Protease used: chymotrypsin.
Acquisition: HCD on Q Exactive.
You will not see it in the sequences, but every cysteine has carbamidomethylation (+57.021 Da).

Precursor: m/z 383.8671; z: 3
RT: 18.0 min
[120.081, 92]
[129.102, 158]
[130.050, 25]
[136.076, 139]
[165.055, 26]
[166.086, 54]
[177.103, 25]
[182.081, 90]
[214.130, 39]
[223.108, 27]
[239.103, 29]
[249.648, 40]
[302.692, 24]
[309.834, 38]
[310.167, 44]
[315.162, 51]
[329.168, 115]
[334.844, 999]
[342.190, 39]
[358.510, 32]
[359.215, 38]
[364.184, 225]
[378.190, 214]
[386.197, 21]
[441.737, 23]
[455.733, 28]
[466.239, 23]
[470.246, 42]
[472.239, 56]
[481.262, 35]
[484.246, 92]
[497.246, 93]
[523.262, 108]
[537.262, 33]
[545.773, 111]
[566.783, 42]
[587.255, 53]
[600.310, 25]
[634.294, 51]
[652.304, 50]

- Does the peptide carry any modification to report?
  No, none to report.

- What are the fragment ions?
  378.190 parent-17^3+
523.262 y5
497.246 y9^2+
120.081 immonium F
484.246 b9-17^2+
166.086 y1
634.294 y6-18
652.304 y6
249.648 b4^2+
214.130 b2
342.190 b3
481.262 b4-17
455.733 b8-17^2+
223.108 y2
466.239 y4
386.197 b7^2+

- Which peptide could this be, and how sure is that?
  * RGQREGSRGF, probability 0.99

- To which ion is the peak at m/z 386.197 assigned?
  m/z 386.197 is due to b7^2+, that is, the first 7 residues (RGQREGS), charge 2+.

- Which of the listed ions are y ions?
  y1, y2, y4, y5, y6 and y9.

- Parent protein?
  Nucleolar RNA helicase 2 (DDX21, Q9NR30), residues 725 to 734.

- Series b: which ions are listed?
  b2, b3, b4 and b7.